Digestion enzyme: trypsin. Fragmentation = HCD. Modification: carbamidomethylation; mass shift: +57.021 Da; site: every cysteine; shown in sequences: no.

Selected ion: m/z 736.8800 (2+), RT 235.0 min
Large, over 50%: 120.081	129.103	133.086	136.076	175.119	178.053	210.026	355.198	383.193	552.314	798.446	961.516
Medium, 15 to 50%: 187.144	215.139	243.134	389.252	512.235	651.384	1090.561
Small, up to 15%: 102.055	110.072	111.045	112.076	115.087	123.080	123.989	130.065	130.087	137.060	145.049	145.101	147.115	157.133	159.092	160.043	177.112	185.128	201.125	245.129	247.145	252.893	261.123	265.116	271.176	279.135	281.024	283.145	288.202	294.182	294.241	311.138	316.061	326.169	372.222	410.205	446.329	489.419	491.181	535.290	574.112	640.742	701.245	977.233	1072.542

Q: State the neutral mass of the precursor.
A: The expression (m/z − 1.00728) × 2 evaluates to 1471.745 Da.

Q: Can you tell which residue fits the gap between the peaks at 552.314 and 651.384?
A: The distance between the peaks is 99.070, which fits the residue mass of valine (V), 99.068.

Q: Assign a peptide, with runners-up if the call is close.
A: [-17.0265]-QSALEYFVYTIR
Reliability: strong

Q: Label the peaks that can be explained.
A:
102.06  Imm-E
120.08  Imm-F
136.08  Imm-Y
157.13  internal AL-CO
175.12  y1
185.13  internal AL
187.14  internal TI-CO
215.14  internal TI
243.13  internal LE
247.15  internal FV
265.12  internal YT
271.18  y2-NH3
283.15  internal YF-CO
288.20  y2
311.14  internal YF
355.20  a4
372.22  y3-NH3
383.19  b4
389.25  y3
410.21  internal YFV
512.24  b5
535.29  y4-NH3
552.31  y4
651.38  y5
798.45  y6
961.52  y7
1072.54  y8-H2O
1090.56  y8

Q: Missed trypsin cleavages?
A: There are none.

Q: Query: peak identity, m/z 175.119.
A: m/z 175.119 is identified as y1, representing the last residue (R), charge 1+.